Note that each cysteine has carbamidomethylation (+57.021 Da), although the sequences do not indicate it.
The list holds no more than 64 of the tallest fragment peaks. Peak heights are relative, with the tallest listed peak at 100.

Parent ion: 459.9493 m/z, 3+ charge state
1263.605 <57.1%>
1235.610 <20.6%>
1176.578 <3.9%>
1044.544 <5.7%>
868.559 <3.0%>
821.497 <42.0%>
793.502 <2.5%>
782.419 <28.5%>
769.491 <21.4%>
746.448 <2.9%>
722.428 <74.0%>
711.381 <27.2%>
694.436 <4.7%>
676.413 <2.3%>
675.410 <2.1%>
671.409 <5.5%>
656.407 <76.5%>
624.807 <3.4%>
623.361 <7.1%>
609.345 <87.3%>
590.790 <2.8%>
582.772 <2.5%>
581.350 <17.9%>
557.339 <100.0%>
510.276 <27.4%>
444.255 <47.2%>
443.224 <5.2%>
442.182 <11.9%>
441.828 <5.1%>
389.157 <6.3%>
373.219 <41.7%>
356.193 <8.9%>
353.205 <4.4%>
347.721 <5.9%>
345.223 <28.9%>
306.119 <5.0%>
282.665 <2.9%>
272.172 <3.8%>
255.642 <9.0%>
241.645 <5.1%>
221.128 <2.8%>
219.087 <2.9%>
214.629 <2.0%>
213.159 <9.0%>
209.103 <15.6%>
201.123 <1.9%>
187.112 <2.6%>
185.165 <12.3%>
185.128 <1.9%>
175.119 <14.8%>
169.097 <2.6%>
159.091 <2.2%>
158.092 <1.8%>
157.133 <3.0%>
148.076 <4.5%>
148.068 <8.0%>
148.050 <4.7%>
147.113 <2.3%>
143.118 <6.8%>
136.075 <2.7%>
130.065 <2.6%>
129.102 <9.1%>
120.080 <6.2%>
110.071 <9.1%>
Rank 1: GRAPQVLVLAPTR (99%)
Mods: none | Formula: C61H108N20O16 | Theoretical neutral mass: 1376.8252 Da | Cleavages seen: 7 of 12 | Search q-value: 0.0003 | Protein match: Nucleolar RNA helicase 2 (Ddx21, Q9JIK5) | Protein positions: 330-342 | Order taken from the database: G1-Q5, P11-T12
Peak labels:
ion	m/z
int(LA-28)	157.133
y_1-17	158.092
int(AP)	169.097
y_1	175.119
int(LA)	185.128
int(VL-28)	185.165
y_3^2+	187.112
int(VL)	213.159
b_5^2+	255.642
b_7-17^2+	353.205
y_3-17	356.193
y_3	373.219
y_4	444.255
b_5	510.276
y_5	557.339
a_6	581.350
b_6	609.345
y_6	656.407
a_7	694.436
b_7	722.428
y_7	769.491
a_8	793.502
b_8	821.497
y_8	868.559

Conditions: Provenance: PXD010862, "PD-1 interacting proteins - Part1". organism=Mus musculus. Recorded for this sample: material: CD4+ effector T cells; extract: Strep-Tactin affinity purification of PD-1 complexes. Proteolytic enzyme: trypsin. The mass spectrometer was Orbitrap Fusion Lumos. Multiply charged fragments may be listed at their singly charged m/z, since the data were charge-deconvoluted.